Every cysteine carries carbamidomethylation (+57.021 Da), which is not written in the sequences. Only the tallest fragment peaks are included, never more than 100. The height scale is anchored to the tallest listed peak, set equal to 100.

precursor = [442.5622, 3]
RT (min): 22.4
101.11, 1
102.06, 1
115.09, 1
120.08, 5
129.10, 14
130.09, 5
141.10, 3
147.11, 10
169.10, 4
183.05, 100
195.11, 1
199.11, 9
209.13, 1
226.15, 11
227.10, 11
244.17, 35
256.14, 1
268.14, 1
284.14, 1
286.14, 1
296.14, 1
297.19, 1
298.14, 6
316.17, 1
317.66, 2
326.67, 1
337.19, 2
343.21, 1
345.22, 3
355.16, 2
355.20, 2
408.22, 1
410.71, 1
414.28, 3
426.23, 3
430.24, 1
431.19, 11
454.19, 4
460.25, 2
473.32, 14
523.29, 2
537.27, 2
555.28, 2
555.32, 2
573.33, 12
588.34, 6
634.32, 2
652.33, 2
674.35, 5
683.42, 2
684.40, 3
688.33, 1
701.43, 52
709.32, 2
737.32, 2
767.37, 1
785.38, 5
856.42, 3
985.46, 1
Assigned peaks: 147.11 (y1 +K) | 244.17 (y2 +P) | 674.35 (y6) | 227.10 (b2 +PE) | 298.14 (b3 +A) | 523.29 (b5 +PK) | 652.33 (b6 +E) | 326.67 (b6++) | 410.71 (b8++ +PA) | 129.10 (y1-H2O) | 130.09 (y1-NH3) | 226.15 (y2-H2O) | 785.38 (y7-H2O) | 634.32 (b6-H2O) | 317.66 (b6-H2O++) | 199.11 (a2) | 297.19 (internal APK) | 316.17 (internal PAF) | 337.19 (internal PKE-H2O) | 355.20 (internal PKE) | 426.23 (internal EAPK) | 431.19 (internal PAFD) | 101.11 (immonium K) | 102.06 (immonium E) | 120.08 (immonium F)
Proposed sequence: PEAPKEPAFDPK (very high, 99%)
Mods: none
Molecular formula: C61H92N14O19
Monoisotopic mass: 1324.6663 Da
Error: -1.2 ppm
Matched intensity: 38%
Cleavages seen: 7 of 11
Protein match: Myosin light chain 4 (MYL4, P12829)
Protein positions: 31-42
Species: Homo sapiens
Observed mass: 1324.665 Da
Order not shown by the fragments: P1-E2, P4-K5, P7-A8, F9-D10

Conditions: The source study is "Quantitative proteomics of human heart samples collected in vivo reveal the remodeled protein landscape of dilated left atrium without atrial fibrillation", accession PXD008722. Sample organism: Homo sapiens. The sample: material: right atrium biopsy; clinical group: mitral valve regurgitation; fraction: 3. Proteins were cut into peptides with trypsin. Spectra from Q Exactive, fragmentation method HCD.